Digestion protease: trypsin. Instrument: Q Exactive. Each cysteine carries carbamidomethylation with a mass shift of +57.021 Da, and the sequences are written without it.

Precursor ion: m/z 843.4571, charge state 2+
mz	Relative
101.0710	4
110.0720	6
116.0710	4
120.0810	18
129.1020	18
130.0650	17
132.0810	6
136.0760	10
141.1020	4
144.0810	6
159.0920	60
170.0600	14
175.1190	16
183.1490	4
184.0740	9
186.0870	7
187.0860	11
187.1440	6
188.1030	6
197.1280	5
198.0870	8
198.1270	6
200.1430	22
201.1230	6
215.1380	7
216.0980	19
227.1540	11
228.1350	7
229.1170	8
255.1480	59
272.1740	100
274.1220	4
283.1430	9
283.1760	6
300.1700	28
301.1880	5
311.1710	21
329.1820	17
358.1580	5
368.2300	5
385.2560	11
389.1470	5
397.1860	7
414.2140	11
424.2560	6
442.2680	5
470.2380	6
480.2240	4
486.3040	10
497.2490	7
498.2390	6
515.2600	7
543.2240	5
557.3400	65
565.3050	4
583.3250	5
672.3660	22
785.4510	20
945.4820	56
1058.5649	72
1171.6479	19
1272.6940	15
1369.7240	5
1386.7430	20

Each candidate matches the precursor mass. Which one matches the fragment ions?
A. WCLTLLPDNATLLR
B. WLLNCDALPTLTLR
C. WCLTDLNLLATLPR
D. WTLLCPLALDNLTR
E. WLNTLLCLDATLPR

Answer: E

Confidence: confident
Fragment matches: 159.0920 immonium W | 175.1190 y1 | 187.1440 TL-CO internal | 188.1030 NT-CO internal | 197.1280 TL-H2O internal | 198.0870 NT-H2O internal | 201.1230 LD-CO internal | 215.1380 TL internal | 216.0980 NT internal | 228.1350 LN internal | 229.1170 LD internal | 255.1480 y2-NH3 | 272.1740 y2 | 274.1220 LC internal | 300.1700 b2 | 311.1710 LNT-H2O internal | 329.1820 LNT internal | 368.2300 y3-NH3 | 385.2560 y3 | 389.1470 CLD internal | 397.1860 b3-NH3 | 414.2140 b3 | 442.2680 LNTL internal | 486.3040 y4 | 497.2490 b4-H2O | 498.2390 b4-NH3 | 515.2600 b4 | 557.3400 y5 | 672.3660 y6 | 785.4510 y7 | 945.4820 y8 | 1058.5649 y9 | 1171.6479 y10 | 1272.6940 y11 | 1369.7240 y12-NH3 | 1386.7430 y12